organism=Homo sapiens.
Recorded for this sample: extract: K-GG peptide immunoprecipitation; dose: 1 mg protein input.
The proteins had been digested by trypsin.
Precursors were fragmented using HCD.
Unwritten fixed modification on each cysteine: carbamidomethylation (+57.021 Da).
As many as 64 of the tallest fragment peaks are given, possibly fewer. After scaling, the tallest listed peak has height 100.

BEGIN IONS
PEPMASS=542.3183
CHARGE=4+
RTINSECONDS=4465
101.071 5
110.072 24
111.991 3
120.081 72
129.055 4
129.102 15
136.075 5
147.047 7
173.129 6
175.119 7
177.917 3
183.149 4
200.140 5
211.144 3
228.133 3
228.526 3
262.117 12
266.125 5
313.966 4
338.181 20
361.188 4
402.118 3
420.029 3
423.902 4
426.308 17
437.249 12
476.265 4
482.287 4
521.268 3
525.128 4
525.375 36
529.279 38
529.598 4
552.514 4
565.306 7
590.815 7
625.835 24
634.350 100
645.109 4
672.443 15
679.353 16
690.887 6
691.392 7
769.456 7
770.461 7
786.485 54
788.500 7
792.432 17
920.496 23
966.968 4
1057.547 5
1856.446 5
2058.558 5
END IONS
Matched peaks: 175.119 (y1 +R) | 338.181 (y2 +Y) | 437.249 (y3 +V) | 565.306 (y4 +Q) | 679.353 (y5 +N) | 792.432 (y6 +I) | 920.496 (y7 +Q) | 1057.547 (y8 +H) | 529.279 (y8++) | 634.350 (y10++ +PL) | 690.887 (y11++ +I) | 426.308 (b4) | 525.375 (b5 +V) | 672.443 (b6 +F) | 786.485 (b7 +N) | 625.835 (y10-NH3++) | 769.456 (b7-NH3) | 183.149 (internal IP-CO) | 200.140 (internal NI-CO) | 211.144 (internal IP) | 228.133 (internal NI) | 262.117 (internal FN) | 266.125 (internal HQ) | 361.188 (internal VFN) | 101.071 (imm. Q) | 110.072 (imm. H) | 120.081 (imm. F) | 136.075 (imm. Y) | 691.392 (y11++ isotope)
Candidate sequences: {"KLALVFNIPLHQINQVYR": "99%"}
Calculated mass: 2165.2473 Da; Protein: Upstream-binding protein 1 (UBP1, Q9NZI7); Location: 481-498; Observed mass: 2165.244 Da